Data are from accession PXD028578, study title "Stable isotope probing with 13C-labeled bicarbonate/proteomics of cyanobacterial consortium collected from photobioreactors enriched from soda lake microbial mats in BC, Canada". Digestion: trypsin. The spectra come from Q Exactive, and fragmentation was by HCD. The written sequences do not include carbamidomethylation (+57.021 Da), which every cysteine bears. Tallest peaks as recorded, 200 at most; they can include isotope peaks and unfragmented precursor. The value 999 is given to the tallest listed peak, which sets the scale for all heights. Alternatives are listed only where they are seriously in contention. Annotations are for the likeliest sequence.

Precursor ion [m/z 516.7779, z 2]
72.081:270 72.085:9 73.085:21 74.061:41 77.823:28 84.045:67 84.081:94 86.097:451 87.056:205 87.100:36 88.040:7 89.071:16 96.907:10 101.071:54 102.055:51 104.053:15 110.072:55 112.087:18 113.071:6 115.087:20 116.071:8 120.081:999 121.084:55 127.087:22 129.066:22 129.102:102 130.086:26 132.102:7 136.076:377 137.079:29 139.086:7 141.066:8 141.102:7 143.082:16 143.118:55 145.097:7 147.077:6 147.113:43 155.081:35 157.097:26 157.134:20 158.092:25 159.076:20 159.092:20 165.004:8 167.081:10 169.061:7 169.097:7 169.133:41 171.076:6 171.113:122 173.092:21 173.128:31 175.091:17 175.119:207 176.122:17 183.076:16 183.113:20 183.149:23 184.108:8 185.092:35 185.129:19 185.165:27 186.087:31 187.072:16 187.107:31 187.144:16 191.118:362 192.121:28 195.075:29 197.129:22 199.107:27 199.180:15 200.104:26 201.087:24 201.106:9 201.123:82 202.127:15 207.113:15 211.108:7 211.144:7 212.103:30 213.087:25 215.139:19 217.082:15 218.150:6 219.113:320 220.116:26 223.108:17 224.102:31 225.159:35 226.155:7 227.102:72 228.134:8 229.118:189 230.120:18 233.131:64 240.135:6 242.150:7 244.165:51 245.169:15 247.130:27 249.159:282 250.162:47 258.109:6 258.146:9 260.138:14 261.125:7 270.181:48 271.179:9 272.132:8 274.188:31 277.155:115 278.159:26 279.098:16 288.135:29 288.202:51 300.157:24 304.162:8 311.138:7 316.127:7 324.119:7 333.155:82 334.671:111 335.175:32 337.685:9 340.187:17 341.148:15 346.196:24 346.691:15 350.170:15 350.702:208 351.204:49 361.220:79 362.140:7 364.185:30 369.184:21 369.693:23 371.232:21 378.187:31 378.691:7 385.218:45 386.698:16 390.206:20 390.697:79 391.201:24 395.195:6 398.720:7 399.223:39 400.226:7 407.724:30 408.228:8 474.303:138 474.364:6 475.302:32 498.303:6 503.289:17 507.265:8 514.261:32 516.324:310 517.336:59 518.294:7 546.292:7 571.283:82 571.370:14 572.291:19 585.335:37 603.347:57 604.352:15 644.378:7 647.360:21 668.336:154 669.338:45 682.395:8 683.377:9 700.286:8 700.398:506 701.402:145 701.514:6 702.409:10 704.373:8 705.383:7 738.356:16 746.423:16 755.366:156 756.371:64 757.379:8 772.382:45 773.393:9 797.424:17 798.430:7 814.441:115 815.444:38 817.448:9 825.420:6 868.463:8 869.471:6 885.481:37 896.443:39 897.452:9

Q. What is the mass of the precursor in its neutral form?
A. The neutral mass is 1031.541 Da, from (m/z − 1.00728) × 2.

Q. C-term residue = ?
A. R, arginine.

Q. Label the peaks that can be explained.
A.
| m/z | ion |
|---|---|
| 72.081 | Imm-V |
| 73.085 | Imm-V 13C |
| 84.045 | Imm-E-H2O |
| 86.097 | Imm-L/I |
| 87.056 | Imm-N |
| 87.100 | Imm-L/I 13C |
| 102.055 | Imm-E |
| 112.087 | Imm-R-NH3 |
| 120.081 | Imm-F |
| 121.084 | Imm-F 13C |
| 158.092 | y1-NH3 |
| 169.097 | int. SV-H2O |
| 173.128 | int. LS-CO |
| 175.119 | y1 |
| 176.122 | y1 13C |
| 183.113 | int. LS-H2O |
| 184.108 | int. NP-CO |
| 186.087 | int. AN |
| 187.107 | int. SV |
| 191.118 | a2 |
| 192.121 | a2 13C |
| 199.107 | int. PE-CO |
| 201.123 | int. LS |
| 202.127 | int. LS 13C |
| 212.103 | int. NP |
| 219.113 | b2 |
| 220.116 | b2 13C |
| 227.102 | int. PE |
| 274.188 | y2 |
| 316.127 | b3-NH3 |
| 333.155 | b3 |
| 340.187 | int. PEL |
| 341.148 | int. NPE |
| 350.702 | y6^2 |
| 351.204 | y6^2 13C |
| 361.220 | y3 |
| 398.720 | y7-H2O^2 |
| 407.724 | y7^2 |
| 408.228 | y7^2 13C |
| 474.303 | y4 |
| 585.335 | y5-H2O |
| 603.347 | y5 |
| 604.352 | y5 13C |
| 683.377 | y6-NH3 |
| 700.398 | y6 |
| 701.402 | y6 13C |
| 702.409 | y6 13C2 |
| 814.441 | y7 |
| 815.444 | y7 13C |
| 885.481 | y8 |

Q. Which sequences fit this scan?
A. FANPELSVR [confident, 99%]

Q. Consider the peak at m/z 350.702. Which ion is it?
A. The ion observed at m/z 350.702 is y6^2. It represents the last 6 residues (PELSVR), charge 2+.